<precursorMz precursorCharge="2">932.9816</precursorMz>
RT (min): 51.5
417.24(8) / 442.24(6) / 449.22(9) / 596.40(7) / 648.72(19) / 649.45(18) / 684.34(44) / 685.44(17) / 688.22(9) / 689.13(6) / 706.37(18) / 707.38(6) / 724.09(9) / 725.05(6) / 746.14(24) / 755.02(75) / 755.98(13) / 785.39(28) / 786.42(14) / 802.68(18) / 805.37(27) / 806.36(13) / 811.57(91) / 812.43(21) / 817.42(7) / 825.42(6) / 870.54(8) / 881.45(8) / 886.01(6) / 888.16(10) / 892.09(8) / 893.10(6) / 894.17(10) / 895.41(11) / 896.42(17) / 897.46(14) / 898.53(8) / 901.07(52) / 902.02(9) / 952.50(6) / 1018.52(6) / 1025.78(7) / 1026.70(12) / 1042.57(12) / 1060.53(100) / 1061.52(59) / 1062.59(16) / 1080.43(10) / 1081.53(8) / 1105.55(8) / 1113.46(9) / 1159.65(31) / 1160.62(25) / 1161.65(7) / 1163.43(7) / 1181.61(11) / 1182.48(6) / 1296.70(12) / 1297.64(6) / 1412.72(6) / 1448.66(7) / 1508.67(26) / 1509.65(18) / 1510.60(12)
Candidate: GADIPDHVFQTPAVIER 99%
Molecular formula: C83H129N23O26; Calculated monoisotopic mass: 1863.9479 Da; Cleavages seen: 9 of 16; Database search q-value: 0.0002; From protein: Putative cytochrome c oxidase subunit V (C3747_126g102, A0A2V2WHI3); Species: Trypanosoma cruzi; Residues whose order the peaks leave open: G1-D3, P5-D6, P12-V14, I15-R17
Annotated peaks: y3 +IER (417.24), y6 +PAV (684.34), y7 +T (785.39), y9 +FQ (1060.53), y10 +V (1159.65), y11 +H (1296.70), y11++ (648.72), y13 +PD (1508.67), y13++ (755.02), y14++ +I (811.57), b8 (805.37), b9 +F (952.50), b10 +Q (1080.43), b11 +T (1181.61), b14 +PAV (1448.66), y8-NH3 (896.42), y9-H2O (1042.57), b7-H2O (688.22), b11-H2O (1163.43), b7 or y12++ (706.37), y16-H2O++ or y8-H2O (895.41), y6 iso1 (685.44), y7 iso1 (786.42), b8 iso1 (806.36), y9 iso1 (1061.52), b10 iso1 (1081.53), y10 iso1 (1160.62), b11 iso1 (1182.48), y11 iso1 (1297.64), y13 iso1 (1509.65)

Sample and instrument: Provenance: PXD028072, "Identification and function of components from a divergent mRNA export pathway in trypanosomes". The origin of the sample is Trypanosoma cruzi Dm28c. The sample: strain: Dm28c; genotype: wild type. Protein digestion was performed with trypsin. Spectrometer: LTQ Orbitrap XL ETD. Low-resolution MS/MS; allow 0.5 m/z on fragment masses.